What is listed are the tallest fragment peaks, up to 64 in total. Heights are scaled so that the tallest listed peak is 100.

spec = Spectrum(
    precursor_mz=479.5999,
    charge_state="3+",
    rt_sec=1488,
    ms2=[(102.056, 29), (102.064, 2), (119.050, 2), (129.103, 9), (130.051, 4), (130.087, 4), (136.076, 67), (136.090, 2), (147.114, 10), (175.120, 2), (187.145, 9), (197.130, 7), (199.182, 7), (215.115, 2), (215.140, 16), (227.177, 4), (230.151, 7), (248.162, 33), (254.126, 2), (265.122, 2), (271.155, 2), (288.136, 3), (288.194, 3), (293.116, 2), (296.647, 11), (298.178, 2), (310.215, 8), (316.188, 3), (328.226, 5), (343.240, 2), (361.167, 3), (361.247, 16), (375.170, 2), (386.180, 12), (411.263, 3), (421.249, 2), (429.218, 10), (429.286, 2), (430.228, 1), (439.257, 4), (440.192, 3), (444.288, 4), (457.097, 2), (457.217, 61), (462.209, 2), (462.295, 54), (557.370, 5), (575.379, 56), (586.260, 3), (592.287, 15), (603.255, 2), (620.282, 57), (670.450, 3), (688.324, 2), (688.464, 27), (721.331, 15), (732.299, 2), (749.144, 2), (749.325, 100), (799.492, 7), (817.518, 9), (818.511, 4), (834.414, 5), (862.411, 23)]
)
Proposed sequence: NRDAYEIITLTK
Reliability: firm, 99%
Runners-up: none close
Mods: none
Chemical formula: C63H105N17O21
Monoisotopic mass: 1435.7671 Da
Precursor mass error: +7.5 ppm
Matched intensity: 90%
Bond coverage: 10 of 11
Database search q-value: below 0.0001
Protein: Acetylornithine aminotransferase (argD, A0A4P6HPV3)
Stretches of unproven order: N1-R2
Fragment assignments:
* 147.114 = y1
* 248.162 = y2
* 361.247 = y3
* 462.295 = y4
* 575.379 = y5
* 288.194 = y5(2+)
* 688.464 = y6
* 271.155 = b2
* 386.180 = b3
* 457.217 = b4
* 620.282 = b5
* 749.325 = b6
* 375.170 = b6(2+)
* 862.411 = b7
* 129.103 = y1-H2O
* 130.087 = y1-NH3
* 230.151 = y2-H2O
* 343.240 = y3-H2O
* 444.288 = y4-H2O
* 557.370 = y5-H2O
* 670.450 = y6-H2O
* 799.492 = y7-H2O
* 254.126 = b2-NH3
* 440.192 = b4-NH3
* 603.255 = b5-NH3
* 732.299 = b6-NH3
* 592.287 = a5
* 721.331 = a6
* 834.414 = a7
* 187.145 = int. IT-CO
* 197.130 = int. IT-H2O
* 199.182 = int. II-CO
* 215.140 = int. IT
* 227.177 = int. II
* 265.122 = int. YE-CO
* 293.116 = int. YE
* 298.178 = int. TLT-H2O
* 310.215 = int. IIT-H2O
* 316.188 = int. TLT
* 328.226 = int. IIT
* 102.056 = Imm-E
* 136.076 = Imm-Y

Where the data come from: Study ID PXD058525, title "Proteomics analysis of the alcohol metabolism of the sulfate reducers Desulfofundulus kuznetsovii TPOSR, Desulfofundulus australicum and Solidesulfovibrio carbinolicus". Sample details: material: cells; genotype: wild type; treatment: electron donor: ethanol; dose: 20 mM; medium: sulfate basal medium with cobalt and vitamin B12; time: mid-exponential phase. The digesting enzyme was trypsin. For these measurements the instrument was Orbitrap Exploris 480 and fragmentation was done by HCD.